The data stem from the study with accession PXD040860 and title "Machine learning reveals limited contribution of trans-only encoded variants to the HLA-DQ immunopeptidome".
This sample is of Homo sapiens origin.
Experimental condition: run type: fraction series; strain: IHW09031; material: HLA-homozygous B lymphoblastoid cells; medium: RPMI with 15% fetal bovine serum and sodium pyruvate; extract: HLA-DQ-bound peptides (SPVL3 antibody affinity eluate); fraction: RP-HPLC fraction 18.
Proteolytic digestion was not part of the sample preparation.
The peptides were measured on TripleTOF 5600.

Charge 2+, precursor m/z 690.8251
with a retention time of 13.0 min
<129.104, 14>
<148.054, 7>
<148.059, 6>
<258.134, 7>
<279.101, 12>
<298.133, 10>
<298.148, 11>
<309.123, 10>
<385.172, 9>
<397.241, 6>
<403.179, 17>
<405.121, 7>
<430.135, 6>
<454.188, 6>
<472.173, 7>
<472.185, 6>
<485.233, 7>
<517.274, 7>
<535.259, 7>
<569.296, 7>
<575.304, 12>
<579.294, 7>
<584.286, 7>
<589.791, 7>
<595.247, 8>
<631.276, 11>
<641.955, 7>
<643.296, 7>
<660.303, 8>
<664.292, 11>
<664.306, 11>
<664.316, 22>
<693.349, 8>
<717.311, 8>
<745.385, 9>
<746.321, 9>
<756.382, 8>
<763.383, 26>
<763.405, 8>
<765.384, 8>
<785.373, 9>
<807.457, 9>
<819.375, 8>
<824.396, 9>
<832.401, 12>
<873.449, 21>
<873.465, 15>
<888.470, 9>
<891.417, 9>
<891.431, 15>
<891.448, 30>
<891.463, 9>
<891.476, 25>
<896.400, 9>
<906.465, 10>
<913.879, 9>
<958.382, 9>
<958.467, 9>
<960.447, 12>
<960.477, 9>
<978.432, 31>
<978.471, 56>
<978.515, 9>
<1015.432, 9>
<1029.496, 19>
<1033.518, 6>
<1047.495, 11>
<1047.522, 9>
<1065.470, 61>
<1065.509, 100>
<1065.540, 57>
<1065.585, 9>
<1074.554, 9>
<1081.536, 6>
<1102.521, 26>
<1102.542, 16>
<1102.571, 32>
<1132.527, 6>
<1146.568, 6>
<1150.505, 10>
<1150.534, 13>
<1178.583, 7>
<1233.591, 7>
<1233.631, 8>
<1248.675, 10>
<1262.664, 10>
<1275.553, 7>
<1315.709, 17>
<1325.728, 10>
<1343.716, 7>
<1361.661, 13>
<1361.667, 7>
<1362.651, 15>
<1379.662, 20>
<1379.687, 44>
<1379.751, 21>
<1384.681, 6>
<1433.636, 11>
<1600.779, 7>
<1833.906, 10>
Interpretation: DSLSSQVRTQME
How sure: 0.99
Other contenders: none found
Modified residues: none | Elemental formula: C54H93N17O23S | Calculated monoisotopic mass: 1379.6351 Da | Mass error: +0.4 ppm | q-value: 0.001 | Precursor neutral mass: 1379.636 Da | Stretches of unproven order: D1-S2, T9-Q10
Peak assignments: 148.059: y(1), 279.101: y(2), 298.133: b(3)-H2O, 385.172: b(4)-H2O, 403.179: b(4), 589.791: y(10)^2, 664.306: y(5), 745.385: y(6)-H2O, 763.383: y(6), 873.449: b(8), 891.431: y(7), 960.447: y(8)-H2O, 978.471: y(8), 1047.495: y(9)-H2O, 1065.509: y(9), 1074.554: a(10), 1102.542: b(10), 1178.583: y(10), 1233.591: b(11)